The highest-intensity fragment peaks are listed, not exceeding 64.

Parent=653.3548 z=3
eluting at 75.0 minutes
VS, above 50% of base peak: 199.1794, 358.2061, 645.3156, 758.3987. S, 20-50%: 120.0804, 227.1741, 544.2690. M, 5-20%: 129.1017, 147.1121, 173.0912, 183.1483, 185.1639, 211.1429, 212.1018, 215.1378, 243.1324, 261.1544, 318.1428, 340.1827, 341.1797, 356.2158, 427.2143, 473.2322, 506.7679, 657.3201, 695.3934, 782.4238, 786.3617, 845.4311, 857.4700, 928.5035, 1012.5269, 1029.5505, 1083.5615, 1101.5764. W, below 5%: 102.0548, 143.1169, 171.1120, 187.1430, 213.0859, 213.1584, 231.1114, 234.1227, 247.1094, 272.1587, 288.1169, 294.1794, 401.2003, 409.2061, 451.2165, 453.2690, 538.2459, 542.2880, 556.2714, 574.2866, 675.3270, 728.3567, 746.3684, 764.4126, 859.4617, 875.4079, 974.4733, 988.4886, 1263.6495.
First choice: LIEPLESFTAVITADPNK
Confidence: confident, 99%
Mods: none
Elemental formula: C89H144N20O29
Theoretical neutral mass: 1957.0408 Da
Precursor mass error: +0.9 ppm
Intensity explained: 89%
Bonds covered: 15 of 17
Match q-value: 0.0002
Source protein: Uncharacterized protein LOC116303960 (LOC116303960, A0A6P8IT64)
Residues: 253-270
Neutral mass: 1957.043 Da
Residues the ladder does not order: L5-E6
Fragment ions:
102.05: imm E
120.08: imm F
129.10: y1-18
143.12: int(AV-28)
147.11: y1
171.11: int(AV)
173.09: int(TA)
183.15: int(PL-28)
185.16: int(VI-28)
187.14: int(IT-28)
199.18: a2
211.14: int(PL)
212.10: int(PN)
213.09: int(DP)
213.16: int(VI)
215.14: int(IT)
227.17: b2
243.13: int(IE)
261.15: y2
272.16: int(TAV)
288.12: int(TAD)
340.18: int(IEP)
341.18: y3-17
356.22: b3
358.21: y3
401.20: int(ITAD)
427.21: int(PLES)
453.27: b4
473.23: y4
506.77: y10-17(2+)
544.27: y5
574.29: int(PLESF)
645.32: y6
675.33: int(PLESFT)
695.39: b6
758.40: y7
764.41: b7-18
782.42: b7
857.47: y8
928.50: y9
1012.53: b9-18
1029.55: y10
1083.56: b10-18
1101.58: b10
1263.65: y12

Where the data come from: Sample from Actinia fragacea. Sample details: extract: SDT buffer protein extract, trypsin digest. enzyme=trypsin. MS instrument: Q Exactive HF.